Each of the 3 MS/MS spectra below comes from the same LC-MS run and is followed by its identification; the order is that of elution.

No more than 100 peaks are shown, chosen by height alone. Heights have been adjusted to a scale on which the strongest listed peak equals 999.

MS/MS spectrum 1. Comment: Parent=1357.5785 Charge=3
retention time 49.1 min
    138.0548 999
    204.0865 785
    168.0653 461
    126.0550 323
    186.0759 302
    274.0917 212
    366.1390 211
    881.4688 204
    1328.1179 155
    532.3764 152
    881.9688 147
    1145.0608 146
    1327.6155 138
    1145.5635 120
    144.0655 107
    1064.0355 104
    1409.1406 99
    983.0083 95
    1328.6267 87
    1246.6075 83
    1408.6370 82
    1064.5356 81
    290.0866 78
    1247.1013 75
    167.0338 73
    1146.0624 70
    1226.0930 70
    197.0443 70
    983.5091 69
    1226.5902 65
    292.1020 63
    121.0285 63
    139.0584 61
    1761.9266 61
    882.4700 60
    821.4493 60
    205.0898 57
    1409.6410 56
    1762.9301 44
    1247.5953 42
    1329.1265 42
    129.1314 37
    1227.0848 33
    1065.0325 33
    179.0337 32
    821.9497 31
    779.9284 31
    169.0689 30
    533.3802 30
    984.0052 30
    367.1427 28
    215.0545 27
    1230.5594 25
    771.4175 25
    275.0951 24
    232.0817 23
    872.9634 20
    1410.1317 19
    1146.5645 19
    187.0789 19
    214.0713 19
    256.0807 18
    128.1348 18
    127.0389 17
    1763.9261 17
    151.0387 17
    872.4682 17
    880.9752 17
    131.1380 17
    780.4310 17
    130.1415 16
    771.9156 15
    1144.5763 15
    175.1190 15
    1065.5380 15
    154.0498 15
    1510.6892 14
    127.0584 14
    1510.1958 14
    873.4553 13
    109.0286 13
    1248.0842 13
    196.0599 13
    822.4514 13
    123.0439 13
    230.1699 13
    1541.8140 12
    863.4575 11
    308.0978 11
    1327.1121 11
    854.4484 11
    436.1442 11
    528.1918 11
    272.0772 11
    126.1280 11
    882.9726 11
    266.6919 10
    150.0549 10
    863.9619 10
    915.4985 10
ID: (+229.16)-N(+2511.86)ATQHMDK(+229.16)R, 90%
Explained intensity: 73%
Protein's organism: Bos taurus
Residues the ladder does not order: N1-D7
Fragment matches: 175.1190 y1, 532.3764 y2, 266.6919 y2^2, 138.0548 ox HexNAc fragment, 144.0655 ox HexNAc fragment, 168.0653 ox HexNAc-2H2O, 186.0759 ox HexNAc-H2O, 204.0865 ox HexNAc, 274.0917 ox NeuAc-H2O, 290.0866 ox NeuGc-H2O, 292.1020 ox NeuAc, 308.0978 ox NeuGc, 366.1390 ox HexHexNAc, 528.1918 ox Hex2HexNAc, 779.9284 Y0^2, 881.4688 Y1^2, 983.0083 Y2^2, 1064.0355 Y3^2, 1145.0608 Y4^2, 1226.0930 Y5^2, 1761.9266 Y1, 230.1699 whole tag, 126.1280 tag reporter, 128.1348 tag reporter, 129.1314 tag reporter, 130.1415 tag reporter, 131.1380 tag reporter, 139.0584 ox HexNAc fragment isotope, 169.0689 ox HexNAc-2H2O isotope, 187.0789 ox HexNAc-H2O isotope, 205.0898 ox HexNAc isotope, 275.0951 ox NeuAc-H2O isotope, 367.1427 ox HexHexNAc isotope, 533.3802 y2 isotope, 780.4310 Y0^2 isotope, 881.9688 Y1^2 isotope, 882.4700 Y1^2 2nd isotope, 882.9726 Y1^2 3rd isotope, 983.5091 Y2^2 isotope, 984.0052 Y2^2 2nd isotope, 1064.5356 Y3^2 isotope, 1065.0325 Y3^2 2nd isotope, 1065.5380 Y3^2 3rd isotope, 1145.5635 Y4^2 isotope, 1146.0624 Y4^2 2nd isotope, 1146.5645 Y4^2 3rd isotope, 1226.5902 Y5^2 isotope, 1227.0848 Y5^2 2nd isotope, 1762.9301 Y1 isotope, 1763.9261 Y1 2nd isotope

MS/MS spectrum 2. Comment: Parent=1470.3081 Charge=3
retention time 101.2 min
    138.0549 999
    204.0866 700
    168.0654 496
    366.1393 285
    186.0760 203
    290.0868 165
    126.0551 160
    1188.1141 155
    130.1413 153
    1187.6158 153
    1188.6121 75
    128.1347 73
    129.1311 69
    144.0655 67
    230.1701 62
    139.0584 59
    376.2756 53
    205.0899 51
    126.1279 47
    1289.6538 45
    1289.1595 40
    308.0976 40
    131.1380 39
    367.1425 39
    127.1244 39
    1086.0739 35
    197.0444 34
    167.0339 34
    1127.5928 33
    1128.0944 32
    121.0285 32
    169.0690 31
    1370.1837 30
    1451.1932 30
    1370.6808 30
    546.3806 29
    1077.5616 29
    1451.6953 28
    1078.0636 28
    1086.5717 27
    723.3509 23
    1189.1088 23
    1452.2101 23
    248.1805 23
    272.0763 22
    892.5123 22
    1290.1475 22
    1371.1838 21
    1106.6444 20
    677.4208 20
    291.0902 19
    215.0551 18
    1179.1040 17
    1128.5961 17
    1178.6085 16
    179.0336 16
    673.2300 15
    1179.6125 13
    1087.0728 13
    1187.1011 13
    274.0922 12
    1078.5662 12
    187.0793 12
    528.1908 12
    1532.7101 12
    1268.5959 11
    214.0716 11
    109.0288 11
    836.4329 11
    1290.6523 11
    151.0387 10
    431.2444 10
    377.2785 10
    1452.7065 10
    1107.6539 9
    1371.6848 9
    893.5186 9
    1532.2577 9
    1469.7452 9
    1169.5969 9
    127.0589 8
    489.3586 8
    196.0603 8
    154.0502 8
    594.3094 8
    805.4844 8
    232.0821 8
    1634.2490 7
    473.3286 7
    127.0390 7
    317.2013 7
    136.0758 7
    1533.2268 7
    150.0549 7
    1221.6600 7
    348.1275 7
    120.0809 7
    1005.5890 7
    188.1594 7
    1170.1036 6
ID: (+229.16)-SNYELN(+2236.76)DTLSQMGIK(+229.16) via the M+1 peak, 90%
Explained intensity: 84%
Residues the ladder does not order: S1-E4, N6-D7, T8-L9, S10-Q11, G13-I14
Fragment matches: 376.2756 y1, 546.3806 y3, 677.4208 y4, 892.5123 y6, 1106.6444 y8, 723.3509 b4, 836.4329 b5, 138.0549 ox HexNAc fragment, 144.0655 ox HexNAc fragment, 168.0654 ox HexNAc-2H2O, 186.0760 ox HexNAc-H2O, 204.0866 ox HexNAc, 290.0868 ox NeuGc-H2O, 308.0976 ox NeuGc, 366.1393 ox HexHexNAc, 528.1908 ox Hex2HexNAc, 1086.0739 Y0^2, 1187.6158 Y1^2, 1289.1595 Y2^2, 1370.1837 Y3^2, 1451.1932 Y4^2, 230.1701 whole tag, 126.1279 tag reporter, 127.1244 tag reporter, 128.1347 tag reporter, 129.1311 tag reporter, 130.1413 tag reporter, 131.1380 tag reporter, 139.0584 ox HexNAc fragment isotope, 169.0690 ox HexNAc-2H2O isotope, 187.0793 ox HexNAc-H2O isotope, 205.0899 ox HexNAc isotope, 291.0902 ox NeuGc-H2O isotope, 367.1425 ox HexHexNAc isotope, 377.2785 y1 isotope, 893.5186 y6 isotope, 1086.5717 Y0^2 isotope, 1087.0728 Y0^2 2nd isotope, 1107.6539 y8 isotope, 1188.1141 Y1^2 isotope, 1188.6121 Y1^2 2nd isotope, 1189.1088 Y1^2 3rd isotope, 1289.6538 Y2^2 isotope, 1290.1475 Y2^2 2nd isotope, 1290.6523 Y2^2 3rd isotope, 1370.6808 Y3^2 isotope, 1371.1838 Y3^2 2nd isotope, 1371.6848 Y3^2 3rd isotope, 1451.6953 Y4^2 isotope

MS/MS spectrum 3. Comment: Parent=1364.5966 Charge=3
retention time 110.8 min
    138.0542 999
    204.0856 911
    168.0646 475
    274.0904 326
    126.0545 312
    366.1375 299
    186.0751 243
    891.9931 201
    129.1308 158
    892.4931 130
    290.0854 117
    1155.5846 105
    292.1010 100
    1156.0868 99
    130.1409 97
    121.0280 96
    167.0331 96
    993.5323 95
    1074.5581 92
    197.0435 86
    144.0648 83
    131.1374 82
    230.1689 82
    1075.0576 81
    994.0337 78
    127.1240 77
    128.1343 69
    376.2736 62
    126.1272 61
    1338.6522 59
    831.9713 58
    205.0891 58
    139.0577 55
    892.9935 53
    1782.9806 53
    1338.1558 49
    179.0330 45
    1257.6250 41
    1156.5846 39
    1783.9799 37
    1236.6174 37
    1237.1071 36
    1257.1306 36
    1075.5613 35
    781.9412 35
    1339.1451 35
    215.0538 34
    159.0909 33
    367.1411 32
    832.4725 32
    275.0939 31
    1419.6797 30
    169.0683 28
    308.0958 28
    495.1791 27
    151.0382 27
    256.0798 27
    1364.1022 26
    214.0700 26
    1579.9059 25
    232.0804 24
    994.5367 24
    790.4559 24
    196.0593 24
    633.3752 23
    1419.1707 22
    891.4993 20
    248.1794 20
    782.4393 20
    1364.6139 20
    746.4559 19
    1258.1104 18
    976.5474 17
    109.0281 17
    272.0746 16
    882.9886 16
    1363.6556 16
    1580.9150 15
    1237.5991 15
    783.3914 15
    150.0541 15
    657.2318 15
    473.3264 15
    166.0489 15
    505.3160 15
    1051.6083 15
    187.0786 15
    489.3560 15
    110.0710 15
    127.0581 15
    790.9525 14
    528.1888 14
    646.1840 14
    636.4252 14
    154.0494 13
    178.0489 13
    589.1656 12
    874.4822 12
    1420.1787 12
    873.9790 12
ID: (+229.16)-FN(+2511.86)LTEIQEK(+229.16), 90%
Explained intensity: 77%
Residues the ladder does not order: F1-L3, T4-E5
Fragment matches: 376.2736 y1, 505.3160 y2, 633.3752 y3, 746.4559 y4, 976.5474 y6, 138.0542 ox HexNAc fragment, 144.0648 ox HexNAc fragment, 168.0646 ox HexNAc-2H2O, 186.0751 ox HexNAc-H2O, 204.0856 ox HexNAc, 274.0904 ox NeuAc-H2O, 290.0854 ox NeuGc-H2O, 292.1010 ox NeuAc, 308.0958 ox NeuGc, 366.1375 ox HexHexNAc, 528.1888 ox Hex2HexNAc, 657.2318 ox HexHexNAcNeuAc, 790.4559 Y0^2, 891.9931 Y1^2, 993.5323 Y2^2, 1074.5581 Y3^2, 1155.5846 Y4^2, 1236.6174 Y5^2, 1579.9059 Y0, 1782.9806 Y1, 230.1689 whole tag, 126.1272 tag reporter, 127.1240 tag reporter, 128.1343 tag reporter, 129.1308 tag reporter, 130.1409 tag reporter, 131.1374 tag reporter, 139.0577 ox HexNAc fragment isotope, 169.0683 ox HexNAc-2H2O isotope, 187.0786 ox HexNAc-H2O isotope, 205.0891 ox HexNAc isotope, 275.0939 ox NeuAc-H2O isotope, 367.1411 ox HexHexNAc isotope, 790.9525 Y0^2 isotope, 892.4931 Y1^2 isotope, 892.9935 Y1^2 2nd isotope, 994.0337 Y2^2 isotope, 994.5367 Y2^2 2nd isotope, 1075.0576 Y3^2 isotope, 1075.5613 Y3^2 2nd isotope, 1156.0868 Y4^2 isotope, 1156.5846 Y4^2 2nd isotope, 1580.9150 Y0 isotope, 1783.9799 Y1 isotope

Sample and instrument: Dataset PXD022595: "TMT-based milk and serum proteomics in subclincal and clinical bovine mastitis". Taxon: Bos taurus. Experimental condition: material: serum. The proteins had been digested by trypsin. Instrument = Q Exactive.